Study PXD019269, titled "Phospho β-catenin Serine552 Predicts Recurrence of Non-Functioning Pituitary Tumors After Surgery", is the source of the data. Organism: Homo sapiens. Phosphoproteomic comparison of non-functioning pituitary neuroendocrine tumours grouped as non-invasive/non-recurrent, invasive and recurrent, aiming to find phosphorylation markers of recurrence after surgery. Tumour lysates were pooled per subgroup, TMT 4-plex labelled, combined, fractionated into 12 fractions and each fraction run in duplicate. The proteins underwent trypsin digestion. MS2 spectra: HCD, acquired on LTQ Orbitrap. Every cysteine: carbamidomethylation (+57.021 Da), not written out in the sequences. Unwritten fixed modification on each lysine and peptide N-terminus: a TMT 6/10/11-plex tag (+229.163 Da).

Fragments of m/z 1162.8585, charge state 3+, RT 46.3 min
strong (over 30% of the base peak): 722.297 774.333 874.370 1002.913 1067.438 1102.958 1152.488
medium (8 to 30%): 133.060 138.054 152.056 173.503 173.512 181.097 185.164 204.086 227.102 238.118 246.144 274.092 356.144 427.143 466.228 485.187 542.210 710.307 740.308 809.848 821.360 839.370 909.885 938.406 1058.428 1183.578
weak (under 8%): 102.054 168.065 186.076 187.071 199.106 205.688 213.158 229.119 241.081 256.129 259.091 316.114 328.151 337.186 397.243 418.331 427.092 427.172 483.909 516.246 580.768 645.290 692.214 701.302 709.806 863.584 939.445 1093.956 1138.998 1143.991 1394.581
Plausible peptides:
1. REEEEEEEEEAEAGEEAVPEEEGPTVVLN (0.99)
Mods: only the fixed ones
Monoisotopic mass: 3485.5532 Da
Precursor error: +0.1 ppm
Explained intensity: 73%
Bond coverage: 16 of 28
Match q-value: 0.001
Species: Homo sapiens
Observed mass: 3485.554 Da
Cleavage: one end was not made by the enzyme
Order taken from the database: R1-E6, P19-E22, G23-V27
What each peak is: 102.054 imm(E), 133.060 y(1), 181.097 int(PT-H2O), 185.164 int(VL-CO), 187.071 int(GE), 199.106 int(PT), 213.158 int(VL), 227.102 int(PE), 229.119 y(2)-NH3, 238.118 int(GPT-H2O), 241.081 int(EE-H2O), 246.144 y(2), 256.129 int(GPT), 259.091 int(EE), 316.114 int(GEE), 356.144 int(PEE), 397.243 int(PTVV), 485.187 int(PEEE), 516.246 b(6) 2+, 542.210 int(PEEEG), 580.768 b(7) 2+, 645.290 b(8) 2+, 701.302 b(9)-NH3 2+, 709.806 b(9) 2+, 710.307 b(9) 2+ 13C, 774.333 b(10) 2+, 809.848 b(11) 2+, 874.370 b(12) 2+, 909.885 b(13) 2+, 938.406 b(14) 2+, 1002.913 b(15) 2+, 1058.428 b(16)-H2O 2+, 1067.438 b(16) 2+, 1093.956 b(17)-H2O 2+, 1102.958 b(17) 2+, 1143.991 b(18)-NH3 2+, 1152.488 b(18) 2+, 1183.578 y(11), 1394.581 b(22) 2+